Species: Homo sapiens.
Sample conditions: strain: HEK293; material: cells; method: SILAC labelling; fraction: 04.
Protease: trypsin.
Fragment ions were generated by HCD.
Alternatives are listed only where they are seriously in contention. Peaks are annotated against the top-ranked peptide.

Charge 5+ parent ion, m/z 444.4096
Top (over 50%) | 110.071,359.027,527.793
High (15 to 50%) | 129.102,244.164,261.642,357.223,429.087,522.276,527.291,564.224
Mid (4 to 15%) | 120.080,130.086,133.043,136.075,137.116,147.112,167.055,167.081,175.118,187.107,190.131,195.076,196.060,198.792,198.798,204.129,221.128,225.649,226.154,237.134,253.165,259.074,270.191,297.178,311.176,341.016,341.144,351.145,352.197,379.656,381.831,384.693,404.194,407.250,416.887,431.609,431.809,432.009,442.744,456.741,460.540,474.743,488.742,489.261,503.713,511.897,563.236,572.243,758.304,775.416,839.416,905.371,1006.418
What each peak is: 110.071 = Imm-H; 120.080 = Imm-F; 129.102 = y1-H2O; 130.086 = y1-NH3; 133.043 = Imm-C(cam); 147.112 = y1; 204.129 = b3++; 226.154 = y2-H2O; 237.134 = int(HV); 244.164 = y2; 253.165 = b2-NH3; 261.642 = b4++; 270.191 = b2; 311.176 = b5++; 351.145 = y5++; 379.656 = y6++; 381.831 = y9+++; 384.693 = b6++; 404.194 = y3; 407.250 = b3; 431.609 = precursor-CH4SO^5; 431.809 = precursor-CH4SO^5 isotope; 432.009 = precursor-CH4SO^5 2nd isotope; 460.540 = y11+++; 488.742 = b8++; 503.713 = y8++; 522.276 = b4; 563.236 = y9-H2O++; 564.224 = y4; 572.243 = y9++; 758.304 = y6; 775.416 = b7-CH4SO; 839.416 = b7; 905.371 = y7; 1006.418 = y8
Top candidate: LRHDVM[+15.9949]AHVHTFGHC[+57.0215]C[+57.0215]PK
Probability correct: 99%
Chemical formula: C94H144N32O25S3
Bond coverage: 16 of 17
From protein: Adenylosuccinate lyase (ADSL, P30566)
Residues: 84-101
Precursor neutral mass: 2217.012 Da
Stretches of unproven order: L1-R2